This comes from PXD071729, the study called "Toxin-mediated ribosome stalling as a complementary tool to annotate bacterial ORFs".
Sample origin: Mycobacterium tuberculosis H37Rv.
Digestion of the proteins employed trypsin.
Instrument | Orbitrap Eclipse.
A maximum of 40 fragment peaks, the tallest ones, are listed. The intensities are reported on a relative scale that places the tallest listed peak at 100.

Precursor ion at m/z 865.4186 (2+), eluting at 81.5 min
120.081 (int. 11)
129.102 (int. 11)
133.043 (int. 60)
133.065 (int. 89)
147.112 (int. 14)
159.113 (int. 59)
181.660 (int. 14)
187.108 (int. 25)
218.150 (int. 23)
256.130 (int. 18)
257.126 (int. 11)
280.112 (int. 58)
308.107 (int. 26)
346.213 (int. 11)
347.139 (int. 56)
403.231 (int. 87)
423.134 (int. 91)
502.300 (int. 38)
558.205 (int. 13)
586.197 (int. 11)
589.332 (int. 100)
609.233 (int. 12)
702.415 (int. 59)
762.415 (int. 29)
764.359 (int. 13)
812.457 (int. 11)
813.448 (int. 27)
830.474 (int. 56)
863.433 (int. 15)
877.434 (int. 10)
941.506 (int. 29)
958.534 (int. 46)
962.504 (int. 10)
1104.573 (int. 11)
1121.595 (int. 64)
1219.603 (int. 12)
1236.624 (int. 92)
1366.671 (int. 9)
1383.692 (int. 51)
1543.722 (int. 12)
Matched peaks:
m/z 120.08: immonium F
m/z 129.10: y1-H2O
m/z 133.04: immonium C(cam)
m/z 147.11: y1
m/z 159.11: a2
m/z 187.11: b2
m/z 218.15: y2
m/z 257.13: internal QQ
m/z 280.11: internal C[Carbamidomethyl]F-CO
m/z 308.11: internal C[Carbamidomethyl]F
m/z 346.21: y3
m/z 347.14: b3
m/z 403.23: y4
m/z 423.13: internal C[Carbamidomethyl]FD
m/z 502.30: y5
m/z 586.20: internal C[Carbamidomethyl]FDY
m/z 589.33: y6
m/z 609.23: b5
m/z 702.42: y7
m/z 812.46: y8-H2O
m/z 813.45: y8-NH3
m/z 830.47: y8
m/z 941.51: y9-NH3
m/z 958.53: y9
m/z 1104.57: y10-NH3
m/z 1121.60: y10
m/z 1219.60: y11-NH3
m/z 1236.62: y11
m/z 1366.67: y12-NH3
m/z 1383.69: y12
m/z 1543.72: y13
Peptide call: SVC[Carbamidomethyl]FDYQQLSVGQAK [99%]
PTMs: carbamidomethylation on C3
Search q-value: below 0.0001
Protein's organism: Mycobacterium tuberculosis
Order taken from the database: S1-V2